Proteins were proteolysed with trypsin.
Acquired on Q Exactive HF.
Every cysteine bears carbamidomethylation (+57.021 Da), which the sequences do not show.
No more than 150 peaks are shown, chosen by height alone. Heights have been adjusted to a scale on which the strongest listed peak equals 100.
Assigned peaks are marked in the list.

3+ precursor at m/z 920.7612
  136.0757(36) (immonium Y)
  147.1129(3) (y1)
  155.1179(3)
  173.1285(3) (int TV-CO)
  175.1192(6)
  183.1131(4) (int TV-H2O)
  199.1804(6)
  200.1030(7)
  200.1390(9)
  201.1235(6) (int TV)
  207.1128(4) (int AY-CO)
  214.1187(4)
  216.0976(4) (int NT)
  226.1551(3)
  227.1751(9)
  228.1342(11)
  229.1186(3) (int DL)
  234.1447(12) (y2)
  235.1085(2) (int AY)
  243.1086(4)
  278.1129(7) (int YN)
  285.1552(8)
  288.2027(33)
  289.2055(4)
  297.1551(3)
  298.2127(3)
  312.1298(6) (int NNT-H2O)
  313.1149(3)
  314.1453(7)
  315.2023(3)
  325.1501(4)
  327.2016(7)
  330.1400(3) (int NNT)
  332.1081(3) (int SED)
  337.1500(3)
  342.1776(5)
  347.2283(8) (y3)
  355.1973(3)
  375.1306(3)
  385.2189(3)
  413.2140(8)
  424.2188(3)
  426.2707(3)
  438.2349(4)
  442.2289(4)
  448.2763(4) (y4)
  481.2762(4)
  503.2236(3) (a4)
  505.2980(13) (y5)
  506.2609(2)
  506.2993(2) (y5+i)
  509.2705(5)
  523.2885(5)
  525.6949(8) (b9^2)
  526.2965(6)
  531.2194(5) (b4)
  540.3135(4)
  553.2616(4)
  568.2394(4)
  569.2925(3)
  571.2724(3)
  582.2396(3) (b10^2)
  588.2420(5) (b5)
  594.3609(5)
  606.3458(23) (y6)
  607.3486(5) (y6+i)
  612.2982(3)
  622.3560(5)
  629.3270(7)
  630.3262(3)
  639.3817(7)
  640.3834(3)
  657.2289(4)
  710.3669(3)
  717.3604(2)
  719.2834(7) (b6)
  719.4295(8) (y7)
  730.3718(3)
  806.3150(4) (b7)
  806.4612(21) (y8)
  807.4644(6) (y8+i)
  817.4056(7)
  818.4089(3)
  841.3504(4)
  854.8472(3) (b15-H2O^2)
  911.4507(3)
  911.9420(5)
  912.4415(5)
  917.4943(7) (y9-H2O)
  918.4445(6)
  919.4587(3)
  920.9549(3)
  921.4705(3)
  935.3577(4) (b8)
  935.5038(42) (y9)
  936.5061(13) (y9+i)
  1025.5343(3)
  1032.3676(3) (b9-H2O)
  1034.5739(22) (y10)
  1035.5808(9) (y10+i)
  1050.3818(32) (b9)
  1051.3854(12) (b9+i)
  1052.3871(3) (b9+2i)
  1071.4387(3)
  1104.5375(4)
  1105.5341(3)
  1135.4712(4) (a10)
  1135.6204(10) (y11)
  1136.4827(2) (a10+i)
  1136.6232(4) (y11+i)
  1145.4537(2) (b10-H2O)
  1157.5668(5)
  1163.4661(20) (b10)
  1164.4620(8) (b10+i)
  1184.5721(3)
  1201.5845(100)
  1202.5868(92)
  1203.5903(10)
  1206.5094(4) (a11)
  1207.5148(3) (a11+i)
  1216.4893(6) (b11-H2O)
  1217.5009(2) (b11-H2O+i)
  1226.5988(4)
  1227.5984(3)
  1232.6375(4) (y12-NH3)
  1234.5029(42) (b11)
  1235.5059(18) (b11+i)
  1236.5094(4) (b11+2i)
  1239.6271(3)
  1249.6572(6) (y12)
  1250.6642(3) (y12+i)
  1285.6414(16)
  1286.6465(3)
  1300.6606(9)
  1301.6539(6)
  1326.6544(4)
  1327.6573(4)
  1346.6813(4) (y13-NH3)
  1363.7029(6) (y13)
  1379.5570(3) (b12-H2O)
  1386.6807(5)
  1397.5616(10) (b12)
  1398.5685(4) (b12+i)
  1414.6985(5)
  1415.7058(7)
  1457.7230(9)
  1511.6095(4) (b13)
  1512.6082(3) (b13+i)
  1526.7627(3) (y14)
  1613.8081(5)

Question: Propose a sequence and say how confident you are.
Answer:
1. YTEHGMSEDLAYNNTVESITGTISK | 99%
Probably mixed in: LLAQNVPWTSTPEDIR, charge 2, m/z 920.48; its peaks: 175.12 is y1, 227.18 is b2, 288.20 is y2, 298.21 is b3, 426.27 is b4, 540.31 is b5, 629.33 is y5, 639.38 is b6, 730.37 is y6, 817.41 is y7, 1104.54 is y9, 1201.58 is y10, 1300.66 is y11, 1414.70 is y12